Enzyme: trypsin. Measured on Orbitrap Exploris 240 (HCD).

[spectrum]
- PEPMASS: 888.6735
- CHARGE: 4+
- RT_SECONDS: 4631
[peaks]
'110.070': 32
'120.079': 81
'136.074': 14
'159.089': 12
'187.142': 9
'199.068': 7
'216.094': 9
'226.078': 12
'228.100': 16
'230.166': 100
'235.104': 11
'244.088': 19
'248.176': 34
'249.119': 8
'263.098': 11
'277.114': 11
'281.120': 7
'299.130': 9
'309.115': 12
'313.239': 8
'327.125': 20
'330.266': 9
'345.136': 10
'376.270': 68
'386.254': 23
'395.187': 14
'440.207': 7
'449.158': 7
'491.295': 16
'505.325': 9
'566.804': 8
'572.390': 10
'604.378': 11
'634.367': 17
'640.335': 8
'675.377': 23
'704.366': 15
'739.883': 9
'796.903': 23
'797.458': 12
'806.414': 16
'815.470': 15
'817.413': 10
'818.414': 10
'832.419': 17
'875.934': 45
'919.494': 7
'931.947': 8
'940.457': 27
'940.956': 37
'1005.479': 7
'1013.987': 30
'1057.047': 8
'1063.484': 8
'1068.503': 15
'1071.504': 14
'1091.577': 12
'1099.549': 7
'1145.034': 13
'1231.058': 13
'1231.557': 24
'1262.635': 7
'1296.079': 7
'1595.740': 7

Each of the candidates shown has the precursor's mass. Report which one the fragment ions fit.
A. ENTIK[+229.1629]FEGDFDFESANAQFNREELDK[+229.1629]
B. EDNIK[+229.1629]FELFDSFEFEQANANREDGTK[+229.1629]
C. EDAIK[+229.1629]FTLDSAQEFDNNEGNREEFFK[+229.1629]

The peptide is ENTIK[+229.1629]FEGDFDFESANAQFNREELDK[+229.1629] (A). b and y ions matched to peaks: 19 for A, 1 for B and 1 for C.

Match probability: 99%
Labelled peaks: F immonium 120.079; a2 216.094; b2-H2O 226.078; whole tag 230.166; internal DF-CO 235.104; b2 244.088; internal FE-CO 249.119; internal DF 263.098; internal FE 277.114; b3-H2O 327.125; b3 345.136; y1 376.270; b4-H2O 440.207; internal FEGD 449.158; y2 491.295; internal K[+229.1629]F 505.325; y7++ 566.804; internal TIK[+229.1629] 572.390; y3 604.378; internal K[+229.1629]FE 634.367; y8++ 640.335; y9++ 704.366; y10++ 739.883; y11++ 796.903; b5-H2O 797.458; b5 815.470; y12++ 832.419; y13++ 875.934; y14-NH3++ 931.947; y14++ 940.457; y14++ M+1 940.956; y15-NH3++ 1005.479; y15++ 1013.987; y16++ 1071.504; b7 1091.577; y17++ 1145.034; y19++ 1231.058; y19++ M+1 1231.557; y8-NH3 1262.635